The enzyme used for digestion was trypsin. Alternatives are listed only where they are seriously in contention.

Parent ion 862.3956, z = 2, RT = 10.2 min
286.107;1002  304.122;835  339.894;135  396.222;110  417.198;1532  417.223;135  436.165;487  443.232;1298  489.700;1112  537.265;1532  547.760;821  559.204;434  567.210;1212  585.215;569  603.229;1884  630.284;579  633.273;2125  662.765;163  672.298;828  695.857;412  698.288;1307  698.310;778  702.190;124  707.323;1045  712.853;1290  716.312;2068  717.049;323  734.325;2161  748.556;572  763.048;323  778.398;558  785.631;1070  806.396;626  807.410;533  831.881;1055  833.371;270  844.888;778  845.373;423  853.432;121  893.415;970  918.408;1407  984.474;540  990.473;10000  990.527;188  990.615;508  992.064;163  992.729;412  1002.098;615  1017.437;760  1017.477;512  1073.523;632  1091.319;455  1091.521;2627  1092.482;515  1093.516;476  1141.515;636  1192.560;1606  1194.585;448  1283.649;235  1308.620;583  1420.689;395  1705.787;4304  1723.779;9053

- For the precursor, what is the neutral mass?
  (m/z − 1.00728) × 2 = 1722.777 Da.

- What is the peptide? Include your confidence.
    SSEIDTTPSVGTDESAK	confident

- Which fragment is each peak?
  y7 = 707.323 | y8 = 806.396 | y9 = 893.415 | y10 = 990.473 | y11 = 1091.521 | y12 = 1192.560 | y14 = 1420.689 | b4 = 417.198 | b6 = 633.273 | b7 = 734.325 | b9 = 918.408 | b10 = 1017.477 | y11-H2O = 1073.523 | y11-H2O(2+) = 537.265 | b3-H2O = 286.107 | b7-H2O = 716.312 | precursor = 1723.779

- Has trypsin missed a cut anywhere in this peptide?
  No.

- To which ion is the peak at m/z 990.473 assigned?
  The peak at m/z 990.473 is y10: the last 10 residues (PSVGTDESAK), charge 1+.